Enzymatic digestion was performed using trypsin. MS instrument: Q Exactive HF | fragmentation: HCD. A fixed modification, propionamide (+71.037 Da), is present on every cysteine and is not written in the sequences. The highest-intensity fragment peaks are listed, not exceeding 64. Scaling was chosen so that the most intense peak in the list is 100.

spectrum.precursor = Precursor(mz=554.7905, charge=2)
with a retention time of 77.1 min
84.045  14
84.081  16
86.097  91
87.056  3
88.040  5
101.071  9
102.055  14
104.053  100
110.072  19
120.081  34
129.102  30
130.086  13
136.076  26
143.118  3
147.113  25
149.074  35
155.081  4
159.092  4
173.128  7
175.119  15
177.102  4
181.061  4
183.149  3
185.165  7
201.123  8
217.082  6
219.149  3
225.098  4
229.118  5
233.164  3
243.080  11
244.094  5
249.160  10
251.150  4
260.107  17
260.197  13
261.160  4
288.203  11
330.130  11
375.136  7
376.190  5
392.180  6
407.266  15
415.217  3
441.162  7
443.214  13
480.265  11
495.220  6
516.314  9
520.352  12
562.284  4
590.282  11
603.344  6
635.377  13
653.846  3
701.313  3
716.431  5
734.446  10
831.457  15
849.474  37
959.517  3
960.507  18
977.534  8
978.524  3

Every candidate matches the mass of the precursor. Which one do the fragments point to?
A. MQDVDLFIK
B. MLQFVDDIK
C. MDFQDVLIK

A, that is, MQDVDLFIK. The b and y ion matches total 10 for A, 3 for B and 3 for C.

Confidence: confident
Matched peaks: Imm-Q-NH3 = 84.045, Imm-K-NH3 = 84.081, Imm-L/I = 86.097, Imm-D = 88.040, Imm-Q = 101.071, Imm-M = 104.053, Imm-F = 120.081, y(1)-H2O = 129.102, y(1)-NH3 = 130.086, y(1) = 147.113, internal-DL-CO = 201.123, internal-DL = 229.118, internal-LF-CO = 233.164, b(2)-NH3 = 243.080, internal-QD = 244.094, b(2) = 260.107, y(2) = 260.197, internal-LF = 261.160, internal-DVD = 330.130, b(3) = 375.136, internal-DLF = 376.190, y(3) = 407.266, internal-DVDL = 443.214, y(8)-H2O^2 = 480.265, y(4) = 520.352, y(5) = 635.377, y(6)-H2O = 716.431, y(6) = 734.446, y(7)-H2O = 831.457, y(7) = 849.474, y(8)-H2O = 959.517, y(8)-NH3 = 960.507, y(8) = 977.534